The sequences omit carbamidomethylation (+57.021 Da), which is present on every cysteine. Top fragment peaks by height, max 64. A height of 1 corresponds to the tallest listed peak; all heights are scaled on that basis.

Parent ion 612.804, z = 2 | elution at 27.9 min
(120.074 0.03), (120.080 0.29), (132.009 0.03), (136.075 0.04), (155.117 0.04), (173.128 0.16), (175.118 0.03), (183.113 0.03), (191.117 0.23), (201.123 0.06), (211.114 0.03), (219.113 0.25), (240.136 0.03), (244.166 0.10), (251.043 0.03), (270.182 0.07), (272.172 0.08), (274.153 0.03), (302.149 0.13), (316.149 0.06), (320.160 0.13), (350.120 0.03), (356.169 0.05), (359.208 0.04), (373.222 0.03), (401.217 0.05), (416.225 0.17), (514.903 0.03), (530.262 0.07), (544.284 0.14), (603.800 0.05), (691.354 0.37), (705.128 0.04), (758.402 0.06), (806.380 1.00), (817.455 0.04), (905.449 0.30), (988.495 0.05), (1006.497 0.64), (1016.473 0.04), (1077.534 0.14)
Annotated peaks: 120.080 (F immonium); 173.128 (TV-CO internal); 175.118 (y1); 183.113 (TV-H2O internal); 191.117 (a2); 201.123 (TV internal); 219.113 (b2); 272.172 (y2); 302.149 (b3-H2O); 316.149 (TVD internal); 320.160 (b3); 359.208 (y3); 401.217 (b4-H2O); 416.225 (y4); 530.262 (y10-H2O^2); 544.284 (y5); 603.800 (precursor-H2O^2); 691.354 (y6); 806.380 (y7); 905.449 (y8); 988.495 (y9-H2O); 1006.497 (y9); 1077.534 (y10)
Assignment: FATVDFQGSPR
Confidence: very strong
Chemical formula: C55H81N15O17
Calculated monoisotopic mass: 1223.5935 Da
Intensity explained: 85%
Backbone bonds with an ion: 10 of 10
Protein's organism: Ferrimicrobium acidiphilum
Measured neutral mass: 1223.593 Da

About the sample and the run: The sample was prepared from Ferrimicrobium acidiphilum DSM 19497. The peptides come from proteins digested with trypsin. Fragmentation was carried out by HCD, with Orbitrap Fusion as the instrument.